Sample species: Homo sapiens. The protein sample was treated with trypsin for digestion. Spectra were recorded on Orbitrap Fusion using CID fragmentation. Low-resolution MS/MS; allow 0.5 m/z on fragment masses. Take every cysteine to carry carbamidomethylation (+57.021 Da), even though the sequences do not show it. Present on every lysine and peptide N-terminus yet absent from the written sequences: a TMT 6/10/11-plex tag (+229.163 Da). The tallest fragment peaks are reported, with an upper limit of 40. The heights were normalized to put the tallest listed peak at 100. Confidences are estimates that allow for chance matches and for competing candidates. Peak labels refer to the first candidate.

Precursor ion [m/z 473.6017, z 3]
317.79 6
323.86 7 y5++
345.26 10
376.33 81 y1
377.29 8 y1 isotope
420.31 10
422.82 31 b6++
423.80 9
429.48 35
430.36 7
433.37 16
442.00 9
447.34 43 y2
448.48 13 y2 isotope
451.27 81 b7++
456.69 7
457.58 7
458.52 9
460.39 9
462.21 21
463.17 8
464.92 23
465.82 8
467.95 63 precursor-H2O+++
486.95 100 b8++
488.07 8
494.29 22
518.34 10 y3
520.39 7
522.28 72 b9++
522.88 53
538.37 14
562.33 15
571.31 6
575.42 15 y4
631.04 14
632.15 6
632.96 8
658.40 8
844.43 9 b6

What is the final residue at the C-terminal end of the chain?
Lysine, i.e. K.

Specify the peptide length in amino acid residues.
Residues: 10.

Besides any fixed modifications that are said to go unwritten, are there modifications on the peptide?
The answer is no.

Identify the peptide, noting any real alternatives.
GEEVEAGAAK - very strong

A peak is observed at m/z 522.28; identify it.
m/z 522.28 = b9++; the first 9 residues (GEEVEAGAA), charge 2+.